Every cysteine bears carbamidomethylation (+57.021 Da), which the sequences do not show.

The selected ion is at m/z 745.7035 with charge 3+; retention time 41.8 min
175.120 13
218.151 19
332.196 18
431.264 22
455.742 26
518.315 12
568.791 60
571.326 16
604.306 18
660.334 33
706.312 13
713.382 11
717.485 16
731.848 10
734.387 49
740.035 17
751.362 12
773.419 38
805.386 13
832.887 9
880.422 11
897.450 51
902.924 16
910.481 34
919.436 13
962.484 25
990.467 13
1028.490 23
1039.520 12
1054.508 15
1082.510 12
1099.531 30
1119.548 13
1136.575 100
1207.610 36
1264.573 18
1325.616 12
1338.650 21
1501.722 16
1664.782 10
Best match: KNGGTLYYMAPEHLNDVNAK
Confidence: near certain, 99%
Chemical formula: C98H151N27O31S
Intensity explained: 82%
Backbone bonds with an ion: 12 of 19
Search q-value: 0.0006
From protein: Receptor-interacting serine/threonine-protein kinase 1 (RIPK1, Q13546)
Location: 185-204
Order taken from the database: K1-L6, N15-D16, A19-K20
What each peak is: 218.151 y2 | 332.196 y3 | 431.264 y4 | 455.742 y8++ | 568.791 y10++ | 571.326 b6 | 604.306 y11++ | 660.334 y6 | 731.848 b13++ | 734.387 b7 | 740.035 parent-NH3+++ | 751.362 y13++ | 773.419 y7 | 832.887 y14++ | 880.422 b8-NH3 | 897.450 b8 | 902.924 b16++ | 910.481 y8 | 1028.490 b9 | 1039.520 y9 | 1082.510 b10-NH3 | 1099.531 b10 | 1119.548 y10-NH3 | 1136.575 y10 | 1207.610 y11 | 1325.616 b12 | 1338.650 y12 | 1501.722 y13 | 1664.782 y14

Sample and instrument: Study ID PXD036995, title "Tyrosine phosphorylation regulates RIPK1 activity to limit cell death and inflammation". Origin (species): Homo sapiens. Recorded for this sample: strain: HEK293T; material: cells; genotype: overexpression of Flag-tagged human RIPK1; treatment: anti-Flag pull-down of Flag-RIPK1; extract: anti-Flag immunoprecipitate, in-gel tryptic digest. Digestion: trypsin. MS/MS on Orbitrap Fusion, fragmentation by HCD.